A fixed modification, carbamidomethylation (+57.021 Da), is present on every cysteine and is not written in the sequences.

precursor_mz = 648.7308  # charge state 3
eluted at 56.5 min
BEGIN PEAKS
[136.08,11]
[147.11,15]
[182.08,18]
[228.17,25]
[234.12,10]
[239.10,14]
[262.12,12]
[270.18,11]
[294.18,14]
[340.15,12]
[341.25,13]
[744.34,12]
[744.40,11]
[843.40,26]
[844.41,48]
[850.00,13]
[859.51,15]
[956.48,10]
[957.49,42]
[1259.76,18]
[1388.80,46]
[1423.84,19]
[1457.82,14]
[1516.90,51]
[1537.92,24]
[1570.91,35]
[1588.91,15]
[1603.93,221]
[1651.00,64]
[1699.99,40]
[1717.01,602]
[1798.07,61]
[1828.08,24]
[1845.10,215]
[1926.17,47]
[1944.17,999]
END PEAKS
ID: VKLSKEAKQRLQQLFK [99%]
Mods: none
Molecular formula: C88H154N26O23
Theoretical neutral mass: 1943.1680 Da
Mass error: +1.3 ppm
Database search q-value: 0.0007
Neutral mass: 1943.171 Da
Identified fragments: 147.11 = y1, 228.17 = b2, 270.18 = b5-NH3(2+), 294.18 = y2, 341.25 = b3, 850.00 = y14-H2O(2+), 1259.76 = y10, 1388.80 = y11, 1516.90 = y12, 1537.92 = b13, 1603.93 = y13, 1651.00 = b14, 1699.99 = y14-NH3, 1717.01 = y14, 1798.07 = b15, 1828.08 = y15-NH3, 1845.10 = y15, 1944.17 = p

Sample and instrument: The sample was prepared from Homo sapiens. Recorded for this sample: strain: Fibro-iPSC; material: cells; treatment: untreated; extract: MHC class I immunoprecipitation (W6/32). Prep note: protease digestion skipped. Recorded on Q Exactive HF.